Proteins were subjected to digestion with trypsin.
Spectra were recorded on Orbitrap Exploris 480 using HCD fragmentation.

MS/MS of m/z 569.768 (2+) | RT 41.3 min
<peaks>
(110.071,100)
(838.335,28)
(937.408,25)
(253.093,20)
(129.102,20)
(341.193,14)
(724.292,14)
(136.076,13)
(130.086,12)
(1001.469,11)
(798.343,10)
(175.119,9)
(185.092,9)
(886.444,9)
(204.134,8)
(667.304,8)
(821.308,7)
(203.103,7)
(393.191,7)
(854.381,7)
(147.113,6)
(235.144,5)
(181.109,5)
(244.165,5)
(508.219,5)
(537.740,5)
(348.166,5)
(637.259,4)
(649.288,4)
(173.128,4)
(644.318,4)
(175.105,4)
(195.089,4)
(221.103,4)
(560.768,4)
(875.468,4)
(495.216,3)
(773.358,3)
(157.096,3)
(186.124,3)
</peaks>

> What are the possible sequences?
HDLETAMHGK (confidence 0.99)

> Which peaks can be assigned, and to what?
ion	m/z
y1 +K	147.113
y2 +G	204.134
y3 +H	341.193
y6 +TAM	644.318
y7 +E	773.358
y8 +L	886.444
y9 +D	1001.469
b2 +HD	253.093
b4 +LE	495.216
b6 +TA	667.304
b7 +M	798.343
y1-H2O	129.102
y1-NH3	130.086
y2-H2O	186.124
b3-H2O	348.166
b6-H2O	649.288
p-H2O²⁺	560.768
internal-HG	195.089
imm H	110.071

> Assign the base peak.
The signal at m/z 110.071 is annotated imm H: the immonium ion of histidine.

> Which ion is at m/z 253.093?
The peak at m/z 253.093 is b2: the first 2 residues (HD), charge 1+.